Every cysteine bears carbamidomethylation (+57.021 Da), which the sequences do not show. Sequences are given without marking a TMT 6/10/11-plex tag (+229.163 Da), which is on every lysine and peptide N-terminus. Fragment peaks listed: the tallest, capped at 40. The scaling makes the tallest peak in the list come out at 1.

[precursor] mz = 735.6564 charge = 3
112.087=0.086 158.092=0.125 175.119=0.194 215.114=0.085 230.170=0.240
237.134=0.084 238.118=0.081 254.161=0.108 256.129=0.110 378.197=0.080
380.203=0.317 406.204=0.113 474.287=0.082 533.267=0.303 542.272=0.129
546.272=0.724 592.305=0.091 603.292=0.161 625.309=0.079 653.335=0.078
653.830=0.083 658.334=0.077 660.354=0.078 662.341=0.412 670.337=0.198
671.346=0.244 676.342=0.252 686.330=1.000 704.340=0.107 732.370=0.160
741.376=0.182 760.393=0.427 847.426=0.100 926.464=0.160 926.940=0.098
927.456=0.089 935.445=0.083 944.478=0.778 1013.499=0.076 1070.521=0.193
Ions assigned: 175.119 (y1 +R), 406.204 (y4 +SSG), 592.305 (y6 +SV), 760.393 (y8 +PA), 847.426 (y9 +S), 944.478 (y10 +P), 546.272 (b4), 603.292 (b5 +G), 158.092 (y1-NH3), 215.114 (y2-NH3), 926.464 (y10-H2O), 927.456 (y10-NH3), 1013.499 (y11-H3PO4), 1070.521 (y12-H3PO4), 662.341 (y14-H3PO4²⁺), 686.330 (b6-H3PO4), 238.118 (internal SPA-H2O), 254.161 (internal PR), 256.129 (internal SPA), 112.087 (immonium R-NH3), 230.170 (cleaved tag)
Assignment: GGSDGT[+79.9663]PRGS[+79.9663]PSPASVSSGR - firm, 98%
Modified residues: phosphorylation on T6 and phosphorylation on S10
Theoretical neutral mass: 2203.9463 Da
Bond coverage: 8 of 19
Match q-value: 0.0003
Order not shown by the fragments: G1-D4, T6-S10, P13-A14, S15-V16, S17-G19

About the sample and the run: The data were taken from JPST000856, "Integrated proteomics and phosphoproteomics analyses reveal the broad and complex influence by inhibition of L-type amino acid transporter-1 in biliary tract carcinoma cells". This sample is of Homo sapiens origin. Enzyme used for proteolysis: trypsin. Instrument for these spectra: Q Exactive.